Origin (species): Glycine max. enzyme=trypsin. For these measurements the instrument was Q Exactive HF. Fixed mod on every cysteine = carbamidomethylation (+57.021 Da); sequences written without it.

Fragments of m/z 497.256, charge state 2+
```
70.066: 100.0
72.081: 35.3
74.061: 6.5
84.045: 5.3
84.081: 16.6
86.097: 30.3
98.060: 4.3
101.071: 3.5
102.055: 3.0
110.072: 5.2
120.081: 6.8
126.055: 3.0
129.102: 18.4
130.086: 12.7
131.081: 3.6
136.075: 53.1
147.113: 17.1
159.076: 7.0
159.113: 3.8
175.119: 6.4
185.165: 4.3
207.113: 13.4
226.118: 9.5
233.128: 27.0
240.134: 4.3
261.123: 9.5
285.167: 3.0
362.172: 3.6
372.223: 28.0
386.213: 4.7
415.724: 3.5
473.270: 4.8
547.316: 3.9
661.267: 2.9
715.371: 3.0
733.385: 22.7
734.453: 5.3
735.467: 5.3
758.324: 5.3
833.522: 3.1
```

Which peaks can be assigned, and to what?
147.113  y1 +K
372.223  y3 +PQ
473.270  y4 +T
733.385  y6 +PY
415.724  y7 2+ +P
261.123  b2 +YP
129.102  y1-H2O
130.086  y1-NH3
715.371  y6-H2O
233.128  a2
226.118  internal PQ
362.172  internal PYT
70.066  immonium P
74.061  immonium T
84.045  immonium Q-NH3
84.081  immonium K-NH3
101.071  immonium Q
136.075  immonium Y

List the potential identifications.
1. YPPYTPQK (99%)

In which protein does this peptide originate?
Aldehyde dehydrogenase (ALDH3I1, I1KNX5), residues 511 to 518.